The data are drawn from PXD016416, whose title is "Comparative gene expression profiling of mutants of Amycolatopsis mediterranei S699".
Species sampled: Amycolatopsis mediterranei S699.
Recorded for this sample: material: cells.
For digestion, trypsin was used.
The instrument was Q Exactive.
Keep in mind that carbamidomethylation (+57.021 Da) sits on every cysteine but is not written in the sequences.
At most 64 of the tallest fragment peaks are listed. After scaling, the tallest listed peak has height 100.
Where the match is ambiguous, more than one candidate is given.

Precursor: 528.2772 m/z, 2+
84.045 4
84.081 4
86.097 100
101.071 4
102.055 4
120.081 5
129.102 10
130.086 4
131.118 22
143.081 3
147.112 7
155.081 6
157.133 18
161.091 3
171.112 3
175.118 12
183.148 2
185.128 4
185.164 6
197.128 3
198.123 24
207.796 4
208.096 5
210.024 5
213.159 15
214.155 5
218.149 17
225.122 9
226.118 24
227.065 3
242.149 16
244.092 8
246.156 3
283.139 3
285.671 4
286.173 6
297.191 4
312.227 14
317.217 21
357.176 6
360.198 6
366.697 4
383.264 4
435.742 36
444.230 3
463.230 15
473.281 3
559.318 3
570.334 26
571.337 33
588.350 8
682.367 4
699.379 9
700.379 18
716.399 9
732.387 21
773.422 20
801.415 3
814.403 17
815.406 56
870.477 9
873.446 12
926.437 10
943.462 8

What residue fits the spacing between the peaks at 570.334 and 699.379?
Spacing 129.045 -> glutamate (E), residue mass 129.043.

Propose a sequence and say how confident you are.
1) IQDEPINAR: high, 99%

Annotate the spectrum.
84.045: imm E-H2O; 86.097: imm L/I; 101.071: imm Q; 102.055: imm E; 175.118: y1; 214.155: a2; 225.122: b2-NH3; 242.149: b2; 246.156: y2; 285.671: y5^2; 357.176: b3; 360.198: y3; 473.281: y4; 570.334: y5; 699.379: y6; 814.403: y7

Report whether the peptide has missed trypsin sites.
Count: 0.

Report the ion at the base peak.
m/z: 86.097 | Ion: imm L/I | Description: the immonium ion of leucine or isoleucine

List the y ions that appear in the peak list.
y1, y2, y3, y4, y5, y6 and y7.

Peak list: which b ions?
b2 and b3.